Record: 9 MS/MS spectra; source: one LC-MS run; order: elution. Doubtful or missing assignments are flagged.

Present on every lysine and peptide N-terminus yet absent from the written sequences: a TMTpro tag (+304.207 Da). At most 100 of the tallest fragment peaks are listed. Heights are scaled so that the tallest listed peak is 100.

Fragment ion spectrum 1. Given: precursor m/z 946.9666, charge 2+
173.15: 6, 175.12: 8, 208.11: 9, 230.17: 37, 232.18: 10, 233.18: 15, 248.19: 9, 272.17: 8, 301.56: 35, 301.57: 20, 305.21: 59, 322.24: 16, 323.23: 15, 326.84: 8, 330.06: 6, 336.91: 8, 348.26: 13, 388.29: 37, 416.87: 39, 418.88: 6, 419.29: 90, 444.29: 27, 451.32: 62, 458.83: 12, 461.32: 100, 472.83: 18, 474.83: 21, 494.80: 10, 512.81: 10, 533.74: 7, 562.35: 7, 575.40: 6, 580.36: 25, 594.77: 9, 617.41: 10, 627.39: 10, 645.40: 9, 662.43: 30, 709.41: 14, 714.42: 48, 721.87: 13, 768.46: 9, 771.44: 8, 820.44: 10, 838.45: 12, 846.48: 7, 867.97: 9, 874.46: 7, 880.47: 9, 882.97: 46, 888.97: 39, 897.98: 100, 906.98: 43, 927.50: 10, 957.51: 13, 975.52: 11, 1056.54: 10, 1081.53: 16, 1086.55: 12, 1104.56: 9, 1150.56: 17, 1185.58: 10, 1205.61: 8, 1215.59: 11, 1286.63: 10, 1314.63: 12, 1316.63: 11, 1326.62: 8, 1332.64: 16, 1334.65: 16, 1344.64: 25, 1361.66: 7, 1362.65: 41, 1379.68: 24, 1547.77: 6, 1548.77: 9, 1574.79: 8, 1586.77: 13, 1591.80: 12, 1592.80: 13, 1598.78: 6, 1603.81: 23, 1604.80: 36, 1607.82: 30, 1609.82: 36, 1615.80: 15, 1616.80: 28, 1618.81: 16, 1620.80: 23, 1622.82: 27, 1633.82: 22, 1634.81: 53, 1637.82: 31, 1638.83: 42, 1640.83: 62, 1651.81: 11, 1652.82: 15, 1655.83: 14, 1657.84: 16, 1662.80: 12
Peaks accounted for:
| m/z | ion |
|---|---|
| 451.32 | y1+ +K |
| 580.36 | y2+ +E |
| 709.41 | y3+ +E |
| 838.45 | y4+ +E |
| 1081.53 | y7+ +GGE |
| 461.32 | b1+ +R |
| 645.40 | b3+ +PS |
| 562.35 | y2-H2O+ |
| 820.44 | y4-H2O+ |
| 1150.56 | y8-H3PO4+ |
| 1334.65 | y10-H3PO4+ |
| 627.39 | b3-H2O+ |
| 714.42 | b4-H3PO4+ |
| 771.44 | b5-H3PO4+ |
| 957.51 | b7-H3PO4+ |
| 1086.55 | b8-H3PO4+ |
| 1215.59 | b9-H3PO4+ |
| 1344.64 | b10-H3PO4+ |
| 617.41 | a3+ |
| 897.98 | parent-H3PO4++ |
| 305.21 | intact tag |
Call: RPSS[Phospho]GGEEEEK (confidence 98%)
Elemental formula: C63[13C]14H128N17[15N]4O31P
Monoisotopic mass: 1891.9174 Da
Precursor mass error: +0.7 ppm
Intensity explained: 28%
Bond coverage: 7 of 10
Order taken from the database: P2-S3, G5-E7

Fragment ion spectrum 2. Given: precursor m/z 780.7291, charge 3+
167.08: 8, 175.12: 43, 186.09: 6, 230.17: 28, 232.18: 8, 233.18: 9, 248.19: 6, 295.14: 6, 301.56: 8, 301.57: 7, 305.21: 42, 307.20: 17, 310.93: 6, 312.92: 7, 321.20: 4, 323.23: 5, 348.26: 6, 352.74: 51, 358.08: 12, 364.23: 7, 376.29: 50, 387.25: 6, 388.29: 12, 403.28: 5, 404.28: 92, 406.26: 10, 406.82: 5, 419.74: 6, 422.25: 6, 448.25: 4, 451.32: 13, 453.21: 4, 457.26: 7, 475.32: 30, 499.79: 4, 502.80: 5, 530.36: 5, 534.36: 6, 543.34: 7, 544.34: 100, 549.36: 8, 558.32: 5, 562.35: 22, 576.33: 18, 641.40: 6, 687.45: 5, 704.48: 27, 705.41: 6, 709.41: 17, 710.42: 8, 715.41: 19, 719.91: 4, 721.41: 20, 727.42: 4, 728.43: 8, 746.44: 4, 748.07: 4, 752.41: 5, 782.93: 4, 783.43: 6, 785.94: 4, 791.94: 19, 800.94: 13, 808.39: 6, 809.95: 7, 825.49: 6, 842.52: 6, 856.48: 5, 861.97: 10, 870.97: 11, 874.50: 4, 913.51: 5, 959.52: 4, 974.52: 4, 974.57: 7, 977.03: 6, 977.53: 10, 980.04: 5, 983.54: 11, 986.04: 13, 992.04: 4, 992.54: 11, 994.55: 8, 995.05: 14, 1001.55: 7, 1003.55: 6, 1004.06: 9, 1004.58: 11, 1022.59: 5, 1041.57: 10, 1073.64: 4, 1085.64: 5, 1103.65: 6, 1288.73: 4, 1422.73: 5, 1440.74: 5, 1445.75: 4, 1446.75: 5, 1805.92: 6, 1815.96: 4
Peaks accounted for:
| m/z | ion |
|---|---|
| 175.12 | y1+ +R |
| 704.48 | y3+ +PK |
| 352.74 | y3++ |
| 404.28 | b1+ +V |
| 475.32 | b2+ +A |
| 687.45 | y3-NH3+ |
| 387.25 | y4-H3PO4++ |
| 1004.58 | y7-H3PO4+ |
| 502.80 | y7-H3PO4++ |
| 1103.65 | y8-H3PO4+ |
| 1288.73 | y10-H3PO4+ |
| 752.41 | y12-H3PO4++ |
| 800.94 | y13-H3PO4++ |
| 544.34 | b3-H3PO4+ |
| 641.40 | b4-H3PO4+ |
| 728.43 | b5-H3PO4+ |
| 808.39 | b5-H2O+ |
| 856.48 | b6-H3PO4+ |
| 913.51 | b7-H3PO4+ |
| 1041.57 | b8-H3PO4+ |
| 376.29 | a1+ |
| 748.07 | parent-H3PO4+++ |
| 186.09 | int. QG |
| 530.36 | int. PK |
| 305.21 | intact tag |
Call: VAS[Phospho]PSQGQVGSSS[Phospho]PKR (confidence 85%); else VAS[Phospho]PSQGQVGS[Phospho]SSPKR (confidence 5%)
Positional isomers that this scan does not fully resolve.
Elemental formula: C80[13C]14H162N24[15N]4O36P2
Monoisotopic mass: 2339.1533 Da
Precursor mass error: +5.2 ppm
Intensity explained: 47%
Bond coverage: 4 of 15
Order taken from the database: S3-S13, P14-K15

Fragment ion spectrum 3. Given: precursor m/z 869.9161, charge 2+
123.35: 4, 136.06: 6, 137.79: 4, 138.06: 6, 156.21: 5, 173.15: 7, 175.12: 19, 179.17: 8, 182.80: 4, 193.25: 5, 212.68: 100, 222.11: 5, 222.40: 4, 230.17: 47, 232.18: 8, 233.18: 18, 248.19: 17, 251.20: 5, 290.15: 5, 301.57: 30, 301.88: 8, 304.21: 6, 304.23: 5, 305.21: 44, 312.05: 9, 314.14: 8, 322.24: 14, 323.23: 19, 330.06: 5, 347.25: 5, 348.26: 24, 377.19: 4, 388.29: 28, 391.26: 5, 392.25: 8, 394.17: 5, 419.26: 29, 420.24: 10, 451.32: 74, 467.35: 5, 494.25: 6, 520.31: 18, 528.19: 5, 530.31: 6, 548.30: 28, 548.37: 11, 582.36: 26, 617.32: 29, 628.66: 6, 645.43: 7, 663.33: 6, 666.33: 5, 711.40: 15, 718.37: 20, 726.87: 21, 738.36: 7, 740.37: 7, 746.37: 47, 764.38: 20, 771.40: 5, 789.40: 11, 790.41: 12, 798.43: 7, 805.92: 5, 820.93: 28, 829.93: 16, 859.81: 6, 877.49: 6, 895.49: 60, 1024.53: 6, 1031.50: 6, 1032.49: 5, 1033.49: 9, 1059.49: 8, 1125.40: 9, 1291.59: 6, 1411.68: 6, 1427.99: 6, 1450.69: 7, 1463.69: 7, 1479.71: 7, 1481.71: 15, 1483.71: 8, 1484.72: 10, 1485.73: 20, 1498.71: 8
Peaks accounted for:
| m/z | ion |
|---|---|
| 451.32 | y1+ +K |
| 582.36 | y2+ +M |
| 711.40 | y3+ +E |
| 798.43 | y4+ +S |
| 895.49 | y5+ +P |
| 1024.53 | y6+ +E |
| 419.26 | b1+ +N |
| 548.30 | b2+ +E |
| 877.49 | y5-H2O+ |
| 617.32 | b3-H3PO4+ |
| 746.37 | b4-H3PO4+ |
| 1059.49 | b7-H3PO4+ |
| 391.26 | a1+ |
| 520.31 | a2+ |
| 820.93 | parent-H3PO4++ |
| 314.14 | int. EPS |
| 305.21 | intact tag |
Call: NES[Phospho]EPSEMK (confidence 99%)
Elemental formula: C57[13C]14H118N13[15N]4O28PS
Monoisotopic mass: 1737.8142 Da
Precursor mass error: +2.0 ppm
Intensity explained: 36%
Bond coverage: 8 of 8
Order taken from the database: none

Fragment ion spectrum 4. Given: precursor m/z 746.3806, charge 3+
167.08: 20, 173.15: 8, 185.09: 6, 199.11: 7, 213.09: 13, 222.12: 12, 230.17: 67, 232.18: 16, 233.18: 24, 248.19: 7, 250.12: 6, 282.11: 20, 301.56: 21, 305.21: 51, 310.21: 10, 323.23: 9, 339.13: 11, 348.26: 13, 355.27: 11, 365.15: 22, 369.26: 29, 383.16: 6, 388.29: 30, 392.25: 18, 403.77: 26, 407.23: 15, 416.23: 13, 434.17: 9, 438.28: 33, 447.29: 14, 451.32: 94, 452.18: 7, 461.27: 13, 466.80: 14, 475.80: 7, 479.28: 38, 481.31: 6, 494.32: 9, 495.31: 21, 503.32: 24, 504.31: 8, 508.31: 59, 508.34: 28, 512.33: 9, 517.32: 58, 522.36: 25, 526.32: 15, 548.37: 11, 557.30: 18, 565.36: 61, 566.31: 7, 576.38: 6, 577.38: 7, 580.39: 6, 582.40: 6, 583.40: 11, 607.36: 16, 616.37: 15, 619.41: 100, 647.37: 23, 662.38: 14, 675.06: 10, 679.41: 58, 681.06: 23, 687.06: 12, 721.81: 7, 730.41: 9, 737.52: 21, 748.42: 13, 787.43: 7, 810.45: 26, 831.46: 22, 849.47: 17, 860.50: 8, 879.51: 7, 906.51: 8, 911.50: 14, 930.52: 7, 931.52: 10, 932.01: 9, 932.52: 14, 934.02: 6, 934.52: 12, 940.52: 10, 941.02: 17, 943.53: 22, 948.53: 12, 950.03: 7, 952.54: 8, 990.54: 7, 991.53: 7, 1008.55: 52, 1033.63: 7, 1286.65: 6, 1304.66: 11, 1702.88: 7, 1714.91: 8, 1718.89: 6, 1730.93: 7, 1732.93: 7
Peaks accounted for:
| m/z | ion |
|---|---|
| 451.32 | y1+ +K |
| 508.34 | y2+ +G |
| 565.36 | y3+ +G |
| 679.41 | y4+ +N |
| 810.45 | y5+ +M |
| 911.50 | y6+ +T |
| 1008.55 | y7+ +P |
| 737.52 | b1+ +K |
| 369.26 | b1++ |
| 662.38 | y4-NH3+ |
| 990.54 | y7-H2O+ |
| 403.77 | b2-H3PO4++ |
| 447.29 | b3-H3PO4++ |
| 475.80 | b4-H3PO4++ |
| 566.31 | b5-H3PO4++ |
| 305.21 | intact tag |
Call: KS[Phospho]SGT[Phospho]PTMNGGK (confidence 85%); else KSS[Phospho]GT[Phospho]PTMNGGK (confidence 15%)
Positional isomers that this scan does not fully resolve.
Elemental formula: C70[13C]21H158N18[15N]6O33P2S
Monoisotopic mass: 2236.1146 Da
Precursor mass error: +2.4 ppm
Intensity explained: 28%
Bond coverage: 8 of 11
Order taken from the database: S2-T5

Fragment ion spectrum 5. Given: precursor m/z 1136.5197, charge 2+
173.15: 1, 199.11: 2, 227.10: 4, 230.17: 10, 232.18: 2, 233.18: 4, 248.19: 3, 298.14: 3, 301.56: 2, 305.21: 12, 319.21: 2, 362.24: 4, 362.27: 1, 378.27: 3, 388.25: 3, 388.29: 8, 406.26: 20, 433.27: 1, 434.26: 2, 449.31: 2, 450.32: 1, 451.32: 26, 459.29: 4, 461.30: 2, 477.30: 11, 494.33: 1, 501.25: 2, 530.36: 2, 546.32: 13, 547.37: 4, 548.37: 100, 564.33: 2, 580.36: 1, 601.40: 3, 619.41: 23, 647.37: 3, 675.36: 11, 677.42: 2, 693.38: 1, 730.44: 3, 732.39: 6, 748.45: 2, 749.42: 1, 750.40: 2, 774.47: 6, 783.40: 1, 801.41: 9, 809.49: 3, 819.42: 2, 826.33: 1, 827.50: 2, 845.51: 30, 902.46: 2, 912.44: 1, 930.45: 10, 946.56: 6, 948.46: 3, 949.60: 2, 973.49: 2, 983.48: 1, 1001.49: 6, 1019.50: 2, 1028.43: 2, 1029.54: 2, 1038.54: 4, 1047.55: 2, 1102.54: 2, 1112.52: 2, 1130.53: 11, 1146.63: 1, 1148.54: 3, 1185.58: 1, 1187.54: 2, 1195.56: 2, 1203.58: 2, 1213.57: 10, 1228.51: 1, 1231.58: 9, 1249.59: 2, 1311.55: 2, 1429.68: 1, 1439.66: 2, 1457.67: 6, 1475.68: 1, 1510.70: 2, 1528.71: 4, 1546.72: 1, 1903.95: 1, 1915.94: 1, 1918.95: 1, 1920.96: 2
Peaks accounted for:
| m/z | ion |
|---|---|
| 451.32 | y1+ +K |
| 548.37 | y2+ +P |
| 619.41 | y3+ +A |
| 748.45 | y4+ +E |
| 845.51 | y5+ +P |
| 406.26 | b1+ +T |
| 477.30 | b2+ +A |
| 564.33 | b3+ +S |
| 693.38 | b4+ +E |
| 750.40 | b5+ +G |
| 530.36 | y2-H2O+ |
| 601.40 | y3-H2O+ |
| 730.44 | y4-H2O+ |
| 827.50 | y5-H2O+ |
| 459.29 | b2-H2O+ |
| 546.32 | b3-H2O+ |
| 675.36 | b4-H2O+ |
| 732.39 | b5-H2O+ |
| 819.42 | b6-H3PO4+ |
| 948.46 | b7-H3PO4+ |
| 1028.43 | b7-H2O+ |
| 1019.50 | b8-H3PO4+ |
| 1148.54 | b9-H3PO4+ |
| 1228.51 | b9-H2O+ |
| 378.27 | a1+ |
| 449.31 | a2+ |
| 199.11 | int. PE-CO |
| 227.10 | int. PE |
| 298.14 | int. PEA |
| 305.21 | intact tag |
Call: TASEGS[Phospho]EAET[Phospho]PEAPK (confidence 98%)
Elemental formula: C77[13C]14H150N18[15N]4O40P2
Monoisotopic mass: 2271.0206 Da
Precursor mass error: +1.9 ppm
Intensity explained: 61%
Bond coverage: 10 of 14
Order taken from the database: S6-T10

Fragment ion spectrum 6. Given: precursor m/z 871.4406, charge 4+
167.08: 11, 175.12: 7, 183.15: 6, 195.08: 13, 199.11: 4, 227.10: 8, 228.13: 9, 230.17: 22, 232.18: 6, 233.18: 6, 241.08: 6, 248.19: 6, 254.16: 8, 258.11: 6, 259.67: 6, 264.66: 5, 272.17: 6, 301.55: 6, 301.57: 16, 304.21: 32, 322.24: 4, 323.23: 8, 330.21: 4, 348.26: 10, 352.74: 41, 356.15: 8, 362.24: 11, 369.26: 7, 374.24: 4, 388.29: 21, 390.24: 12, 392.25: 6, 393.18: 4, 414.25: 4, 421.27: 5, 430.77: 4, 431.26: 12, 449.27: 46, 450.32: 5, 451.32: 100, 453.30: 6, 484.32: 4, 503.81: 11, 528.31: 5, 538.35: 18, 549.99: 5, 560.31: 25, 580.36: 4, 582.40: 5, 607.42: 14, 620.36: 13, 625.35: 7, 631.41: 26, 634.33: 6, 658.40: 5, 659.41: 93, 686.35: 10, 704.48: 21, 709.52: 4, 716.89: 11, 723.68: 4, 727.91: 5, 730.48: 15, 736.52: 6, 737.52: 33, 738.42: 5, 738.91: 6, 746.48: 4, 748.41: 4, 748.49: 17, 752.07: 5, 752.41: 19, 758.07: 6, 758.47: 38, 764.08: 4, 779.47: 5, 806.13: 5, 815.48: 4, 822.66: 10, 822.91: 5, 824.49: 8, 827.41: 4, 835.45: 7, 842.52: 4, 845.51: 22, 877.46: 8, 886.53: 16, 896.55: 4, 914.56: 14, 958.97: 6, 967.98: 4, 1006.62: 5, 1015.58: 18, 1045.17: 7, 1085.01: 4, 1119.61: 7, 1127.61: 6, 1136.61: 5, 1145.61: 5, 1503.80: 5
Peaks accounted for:
| m/z | ion |
|---|---|
| 451.32 | y1+ +K |
| 607.42 | y2+ +R |
| 304.21 | y2++ |
| 704.48 | y3+ +P |
| 352.74 | y3++ |
| 362.24 | b1+ +G |
| 449.27 | b2+ +S |
| 659.41 | b4+ +PI |
| 758.47 | b5+ +V |
| 886.53 | b6+ +Q |
| 1015.58 | b7+ +E |
| 430.77 | y5-H3PO4++ |
| 824.49 | y9-H3PO4++ |
| 431.26 | b2-H2O+ |
| 528.31 | b3-H2O+ |
| 421.27 | a2+ |
| 631.41 | a4+ |
| 730.48 | a5+ |
| 199.11 | int. EP-CO |
| 227.10 | int. EP |
| 228.13 | int. VQ |
| 254.16 | int. PR |
| 258.11 | int. QE |
| 356.15 | int. EPE |
Call: GSPIVQEPEEAS[Phospho]EPKEESS[Phospho]PRK (confidence 85%); else GSPIVQEPEEAS[Phospho]EPKEES[Phospho]SPRK (confidence 10%)
Positional isomers that this scan does not fully resolve.
Elemental formula: C125[13C]21H241N31[15N]6O55P2
Monoisotopic mass: 3481.7201 Da
Precursor mass error: +3.8 ppm
Intensity explained: 47%
Bond coverage: 9 of 21
Order taken from the database: P3-I4, P8-S19

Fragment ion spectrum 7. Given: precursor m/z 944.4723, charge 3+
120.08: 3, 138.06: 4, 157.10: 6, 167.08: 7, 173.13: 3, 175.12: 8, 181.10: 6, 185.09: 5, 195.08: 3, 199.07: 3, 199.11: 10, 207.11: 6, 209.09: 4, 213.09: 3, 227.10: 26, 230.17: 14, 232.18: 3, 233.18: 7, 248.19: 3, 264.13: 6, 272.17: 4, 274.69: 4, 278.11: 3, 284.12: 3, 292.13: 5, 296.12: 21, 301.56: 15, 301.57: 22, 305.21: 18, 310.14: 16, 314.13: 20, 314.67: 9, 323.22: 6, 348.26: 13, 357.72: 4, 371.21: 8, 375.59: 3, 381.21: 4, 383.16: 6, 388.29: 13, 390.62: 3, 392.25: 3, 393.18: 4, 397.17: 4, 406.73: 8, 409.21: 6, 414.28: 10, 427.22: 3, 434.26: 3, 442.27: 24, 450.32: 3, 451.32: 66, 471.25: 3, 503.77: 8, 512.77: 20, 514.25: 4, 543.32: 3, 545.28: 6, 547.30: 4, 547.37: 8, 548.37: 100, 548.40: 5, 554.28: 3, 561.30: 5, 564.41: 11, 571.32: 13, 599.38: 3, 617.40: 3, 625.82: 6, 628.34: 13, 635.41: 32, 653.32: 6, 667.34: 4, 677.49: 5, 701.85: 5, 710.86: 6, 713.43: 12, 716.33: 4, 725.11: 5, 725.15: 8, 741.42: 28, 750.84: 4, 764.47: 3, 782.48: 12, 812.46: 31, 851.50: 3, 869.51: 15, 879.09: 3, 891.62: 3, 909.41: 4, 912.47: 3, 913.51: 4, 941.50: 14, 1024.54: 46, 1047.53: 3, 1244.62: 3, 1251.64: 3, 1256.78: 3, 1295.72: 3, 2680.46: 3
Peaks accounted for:
| m/z | ion |
|---|---|
| 451.32 | y1+ +K |
| 548.37 | y2+ +P |
| 274.69 | y2++ |
| 635.41 | y3+ +S |
| 782.48 | y4+ +F |
| 869.51 | y5+ +S |
| 1295.72 | y9+ |
| 442.27 | b1+ +H |
| 571.32 | b2+ +E |
| 628.34 | b3+ +G |
| 314.67 | b3++ |
| 741.42 | b4+ +L |
| 371.21 | b4++ |
| 812.46 | b5+ +A |
| 406.73 | b5++ |
| 941.50 | b6+ +E |
| 471.25 | b6++ |
| 617.40 | y3-H2O+ |
| 764.47 | y4-H2O+ |
| 851.50 | y5-H2O+ |
| 1024.54 | b7-H3PO4+ |
| 512.77 | b7-H3PO4++ |
| 561.30 | b8-H3PO4++ |
| 625.82 | b9-H3PO4++ |
| 716.33 | b10-H2O++ |
| 414.28 | a1+ |
| 543.32 | a2+ |
| 713.43 | a4+ |
| 913.51 | a6+ |
| 157.10 | int. SP-CO |
| 167.08 | int. SP-H2O |
| 185.09 | int. SP |
| 199.11 | int. PE-CO |
| 209.09 | int. PE-H2O |
| 227.10 | int. PE |
| 296.12 | int. SPE-H2O |
| 314.13 | int. SPE |
| 427.22 | int. PESL |
| 514.25 | int. PESLS |
| 120.08 | immonium F |
| 305.21 | intact tag |
Call: HEGLAET[Phospho]PETSPESLSFSPK (confidence 99%)
Elemental formula: C109[13C]14H194N25[15N]4O44P
Monoisotopic mass: 2830.3923 Da
Precursor mass error: +1.0 ppm
Intensity explained: 65%
Bond coverage: 12 of 19
Order taken from the database: T7-S11, P12-L15

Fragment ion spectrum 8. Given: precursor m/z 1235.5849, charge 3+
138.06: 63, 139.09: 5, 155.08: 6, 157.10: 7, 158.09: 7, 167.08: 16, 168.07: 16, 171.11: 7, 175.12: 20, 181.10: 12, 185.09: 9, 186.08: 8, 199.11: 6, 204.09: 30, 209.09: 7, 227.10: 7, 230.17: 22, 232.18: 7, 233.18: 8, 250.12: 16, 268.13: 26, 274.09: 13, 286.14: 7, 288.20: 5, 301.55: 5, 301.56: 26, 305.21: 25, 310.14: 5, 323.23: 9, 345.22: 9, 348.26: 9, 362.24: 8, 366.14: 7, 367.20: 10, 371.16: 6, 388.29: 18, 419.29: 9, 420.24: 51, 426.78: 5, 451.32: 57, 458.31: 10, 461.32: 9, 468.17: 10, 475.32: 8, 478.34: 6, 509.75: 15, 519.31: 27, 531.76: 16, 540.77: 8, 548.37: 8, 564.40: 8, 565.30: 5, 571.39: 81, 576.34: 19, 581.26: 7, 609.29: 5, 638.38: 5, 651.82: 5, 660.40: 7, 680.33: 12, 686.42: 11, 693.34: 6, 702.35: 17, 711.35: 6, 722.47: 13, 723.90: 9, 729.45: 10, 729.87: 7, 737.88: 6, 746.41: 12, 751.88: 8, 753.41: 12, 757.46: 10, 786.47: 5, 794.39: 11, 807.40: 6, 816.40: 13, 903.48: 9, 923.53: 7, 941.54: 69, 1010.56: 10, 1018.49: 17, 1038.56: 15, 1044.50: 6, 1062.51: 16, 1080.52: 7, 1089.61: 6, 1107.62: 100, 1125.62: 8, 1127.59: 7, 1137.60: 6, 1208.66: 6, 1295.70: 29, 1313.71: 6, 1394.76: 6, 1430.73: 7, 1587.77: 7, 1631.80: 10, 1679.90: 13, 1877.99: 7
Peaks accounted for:
| m/z | ion |
|---|---|
| 175.12 | y1+ +R |
| 288.20 | y2+ +L |
| 345.22 | y3+ +G |
| 458.31 | y4+ +L |
| 571.39 | y5+ +L |
| 686.42 | y6+ +D |
| 757.46 | y7+ +A |
| 941.54 | y9+ +PS |
| 461.32 | b1+ +R |
| 576.34 | b2+ +D |
| 158.09 | y1-NH3+ |
| 923.53 | y9-H2O+ |
| 1010.56 | y10-H3PO4+ |
| 1107.62 | y11-H3PO4+ |
| 1208.66 | y12-H3PO4+ |
| 1295.70 | y13-H3PO4+ |
| 1394.76 | y14-H3PO4+ |
| 1679.90 | y17-H3PO4+ |
| 1877.99 | y19-H3PO4+ |
| 1044.50 | y20-NH3++ |
| 746.41 | b4-H3PO4+ |
| 1062.51 | b7-H3PO4+ |
| 531.76 | b7-H3PO4++ |
| 702.35 | b11-H3PO4++ |
| 751.88 | b12-H3PO4++ |
| 1631.80 | b13-H3PO4+ |
| 816.40 | b13-H3PO4++ |
| 268.13 | int. GVE-H2O |
| 286.14 | int. GVE |
| 371.16 | int. PSAD |
| 305.21 | intact tag |
Call: RDTS[Phospho]SNDINGGVEPTPSTVSTPS[Phospho]PSADLLGLR (confidence 50%); else RDTSS[Phospho]NDINGGVEPTPSTVSTPS[Phospho]PSADLLGLR (confidence 30%); else RDT[Phospho]SSNDINGGVEPTPSTVSTPS[Phospho]PSADLLGLR (confidence 15%)
Positional isomers that this scan does not fully resolve.

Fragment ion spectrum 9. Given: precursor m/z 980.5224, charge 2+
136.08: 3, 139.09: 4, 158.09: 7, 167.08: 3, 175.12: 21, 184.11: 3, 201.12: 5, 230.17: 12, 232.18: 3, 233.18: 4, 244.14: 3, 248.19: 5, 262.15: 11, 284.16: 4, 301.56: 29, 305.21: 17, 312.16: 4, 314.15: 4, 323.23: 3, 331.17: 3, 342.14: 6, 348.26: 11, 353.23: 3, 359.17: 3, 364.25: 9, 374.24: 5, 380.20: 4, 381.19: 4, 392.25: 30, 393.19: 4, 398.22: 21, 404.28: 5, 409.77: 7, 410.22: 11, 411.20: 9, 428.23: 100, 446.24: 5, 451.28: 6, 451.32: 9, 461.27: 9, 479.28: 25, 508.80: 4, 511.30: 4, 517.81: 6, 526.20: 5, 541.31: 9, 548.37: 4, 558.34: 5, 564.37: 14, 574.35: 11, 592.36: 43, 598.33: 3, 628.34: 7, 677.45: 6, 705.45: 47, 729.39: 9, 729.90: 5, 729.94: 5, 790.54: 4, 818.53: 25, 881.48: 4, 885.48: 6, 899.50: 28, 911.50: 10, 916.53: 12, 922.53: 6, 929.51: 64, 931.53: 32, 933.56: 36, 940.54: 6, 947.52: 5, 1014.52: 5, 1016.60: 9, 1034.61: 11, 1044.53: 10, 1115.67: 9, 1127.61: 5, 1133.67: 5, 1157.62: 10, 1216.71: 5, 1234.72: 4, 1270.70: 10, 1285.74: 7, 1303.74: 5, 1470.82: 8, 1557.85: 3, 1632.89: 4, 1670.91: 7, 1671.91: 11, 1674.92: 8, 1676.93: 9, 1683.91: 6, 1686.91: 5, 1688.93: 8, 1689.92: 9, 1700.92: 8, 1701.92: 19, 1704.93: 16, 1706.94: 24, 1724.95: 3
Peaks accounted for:
| m/z | ion |
|---|---|
| 175.12 | y1+ +R |
| 262.15 | y2+ +S |
| 526.20 | y4+ +PS[Phospho] |
| 392.25 | b1+ +S |
| 479.28 | b2+ +S |
| 592.36 | b3+ +L |
| 705.45 | b4+ +L |
| 818.53 | b5+ +L |
| 933.56 | b6+ +D |
| 1034.61 | b7+ +T |
| 1133.67 | b8+ +V |
| 1234.72 | b9+ +T |
| 158.09 | y1-NH3+ |
| 244.14 | y2-H2O+ |
| 331.17 | y3-H3PO4+ |
| 428.23 | y4-H3PO4+ |
| 541.31 | y5-H3PO4+ |
| 628.34 | y6-H3PO4+ |
| 729.39 | y7-H3PO4+ |
| 929.51 | y9-H3PO4+ |
| 1044.53 | y10-H3PO4+ |
| 1157.62 | y11-H3PO4+ |
| 1270.70 | y12-H3PO4+ |
| 1470.82 | y14-H3PO4+ |
| 461.27 | b2-H2O+ |
| 574.35 | b3-H2O+ |
| 1016.60 | b7-H2O+ |
| 1115.67 | b8-H2O+ |
| 1216.71 | b9-H2O+ |
| 1303.74 | b10-H2O+ |
| 364.25 | a1+ |
| 451.28 | a2+ |
| 564.37 | a3+ |
| 677.45 | a4+ |
| 790.54 | a5+ |
| 931.53 | parent-H3PO4++ |
| 201.12 | int. SL |
| 305.21 | intact tag |
Call: SSLLLDTVTSIPS[Phospho]SR (confidence 65%); else SSLLLDTVTSIPSS[Phospho]R (confidence 30%)
Positional isomers that this scan does not fully resolve.

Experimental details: Sample organism: Mus musculus. Conditions of this sample: material: brain. Digestion was done with trypsin. Fragmentation: HCD; instrument: Q Exactive HF.